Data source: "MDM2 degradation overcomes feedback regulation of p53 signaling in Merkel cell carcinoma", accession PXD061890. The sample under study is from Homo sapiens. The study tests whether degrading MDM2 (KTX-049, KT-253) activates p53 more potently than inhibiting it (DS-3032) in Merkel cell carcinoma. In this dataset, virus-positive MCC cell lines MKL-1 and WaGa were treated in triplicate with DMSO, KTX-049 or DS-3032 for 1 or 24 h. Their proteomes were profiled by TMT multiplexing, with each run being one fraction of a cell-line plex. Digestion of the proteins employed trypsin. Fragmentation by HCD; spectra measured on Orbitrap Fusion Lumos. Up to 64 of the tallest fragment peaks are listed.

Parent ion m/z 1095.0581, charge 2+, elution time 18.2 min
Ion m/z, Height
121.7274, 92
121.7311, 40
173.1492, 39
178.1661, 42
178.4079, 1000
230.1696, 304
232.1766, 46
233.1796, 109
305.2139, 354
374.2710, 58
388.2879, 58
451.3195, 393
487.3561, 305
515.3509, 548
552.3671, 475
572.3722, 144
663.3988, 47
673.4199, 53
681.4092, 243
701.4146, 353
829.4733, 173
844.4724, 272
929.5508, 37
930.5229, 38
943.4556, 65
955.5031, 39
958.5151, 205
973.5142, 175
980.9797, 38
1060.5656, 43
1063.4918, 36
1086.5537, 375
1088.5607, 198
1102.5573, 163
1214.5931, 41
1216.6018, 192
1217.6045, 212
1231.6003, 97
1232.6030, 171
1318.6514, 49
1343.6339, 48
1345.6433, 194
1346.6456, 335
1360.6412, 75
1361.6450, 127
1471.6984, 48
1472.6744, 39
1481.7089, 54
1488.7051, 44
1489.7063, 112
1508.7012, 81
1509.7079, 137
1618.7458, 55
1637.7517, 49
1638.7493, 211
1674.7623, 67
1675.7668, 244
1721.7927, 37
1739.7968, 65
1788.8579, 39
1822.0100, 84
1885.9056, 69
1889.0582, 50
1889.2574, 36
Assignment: [TMTpro]-PIGEQEEEEYETK[TMTpro]
Reliability: 99%
Precursor error: -0.7 ppm; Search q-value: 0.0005; Source protein: E3 ubiquitin-protein ligase HECTD1 (HECTD1, Q9ULT8); Species: Homo sapiens
Marked peaks: 451.3195 y1 | 552.3671 y2 | 681.4092 y3 | 844.4724 y4 | 973.5142 y5 | 1102.5573 y6 | 1231.6003 y7 | 1360.6412 y8 | 1488.7051 y9 | 1674.7623 y11 | 515.3509 b2 | 572.3722 b3 | 701.4146 b4 | 829.4733 b5 | 958.5151 b6 | 1216.6018 b8 | 1345.6433 b9 | 1508.7012 b10 | 1637.7517 b11 | 663.3988 y3-H2O | 955.5031 y5-H2O | 374.2710 a1 | 487.3561 a2 | 673.4199 a4 | 930.5229 a6 | 1086.5537 prec-NH3++ | 305.2139 tag ion | 1217.6045 b8 M+1 | 1509.7079 b10 M+1